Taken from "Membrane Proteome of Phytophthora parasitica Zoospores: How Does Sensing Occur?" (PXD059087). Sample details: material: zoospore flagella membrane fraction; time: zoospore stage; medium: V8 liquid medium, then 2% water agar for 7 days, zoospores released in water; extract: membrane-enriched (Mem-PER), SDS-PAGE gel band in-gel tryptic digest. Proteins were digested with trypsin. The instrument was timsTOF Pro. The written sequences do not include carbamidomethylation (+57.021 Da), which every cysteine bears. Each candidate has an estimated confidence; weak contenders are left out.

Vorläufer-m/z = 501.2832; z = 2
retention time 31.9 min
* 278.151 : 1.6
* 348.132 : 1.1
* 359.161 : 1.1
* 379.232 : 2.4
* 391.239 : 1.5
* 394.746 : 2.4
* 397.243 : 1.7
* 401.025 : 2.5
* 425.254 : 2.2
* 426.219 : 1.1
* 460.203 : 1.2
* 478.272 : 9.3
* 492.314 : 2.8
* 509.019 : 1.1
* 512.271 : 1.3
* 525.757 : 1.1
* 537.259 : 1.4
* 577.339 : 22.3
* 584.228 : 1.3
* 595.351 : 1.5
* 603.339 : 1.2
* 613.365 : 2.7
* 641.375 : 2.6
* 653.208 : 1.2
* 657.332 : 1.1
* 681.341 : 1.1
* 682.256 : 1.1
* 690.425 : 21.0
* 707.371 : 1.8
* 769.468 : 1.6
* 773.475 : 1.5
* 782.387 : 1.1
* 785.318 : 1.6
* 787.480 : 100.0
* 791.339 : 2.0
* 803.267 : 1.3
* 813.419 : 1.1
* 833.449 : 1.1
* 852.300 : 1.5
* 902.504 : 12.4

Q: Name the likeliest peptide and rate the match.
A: VDPLVSLMK, probability 90%

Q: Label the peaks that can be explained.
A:
- 278.151: y_2
- 391.239: y_3
- 397.243: int PLVS
- 478.272: y_4
- 577.339: y_5
- 641.375: int PLVSLM
- 690.425: y_6
- 769.468: y_7-H2O
- 787.480: y_7
- 902.504: y_8

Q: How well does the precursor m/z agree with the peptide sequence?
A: Compared with the calculated m/z (501.2886), the error amounts to -10.8 ppm.